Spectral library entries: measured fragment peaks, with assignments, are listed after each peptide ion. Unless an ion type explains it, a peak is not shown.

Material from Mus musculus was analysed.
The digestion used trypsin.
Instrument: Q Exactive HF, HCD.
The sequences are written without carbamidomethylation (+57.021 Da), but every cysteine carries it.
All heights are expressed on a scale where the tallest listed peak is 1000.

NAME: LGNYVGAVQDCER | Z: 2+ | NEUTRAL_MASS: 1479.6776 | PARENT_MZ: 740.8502
M/Z	intensity	label
133.043	48	imm. C(cam)
136.076	274	imm. Y
143.118	31	a2
158.093	43	y1-NH3
171.113	87	b2
172.072	61	int GN
175.119	180	y1
228.135	33	int VQ
235.144	52	int YV-CO
250.119	132	int NY-CO
257.161	38	a3
263.139	32	int YV
278.114	50	int NY
285.156	434	b3
287.135	32	y2-NH3
335.136	128	int GNY
420.225	234	a4
434.205	32	int GNYV
448.220	95	b4
464.193	295	y3
579.222	97	y4
690.253	51	y5-NH3
707.280	111	y5
806.347	164	y6
877.385	133	y7
917.374	45	y8-NH3
934.407	1000	y8
1016.453	28	y9-NH3
1033.475	360	y9
1196.533	70	y10
1367.599	30	y12
Match confidence: 99%

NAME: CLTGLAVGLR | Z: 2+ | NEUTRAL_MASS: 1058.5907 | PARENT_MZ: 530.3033
M/Z	intensity	label
133.043	436	a1
158.093	308	y1-NH3
175.119	883	y1
242.150	260	int GLA
246.127	1000	a2
271.176	216	y2-NH3
288.203	345	y2
515.332	224	y5
685.437	430	y7
786.485	906	y8
Match confidence: 99%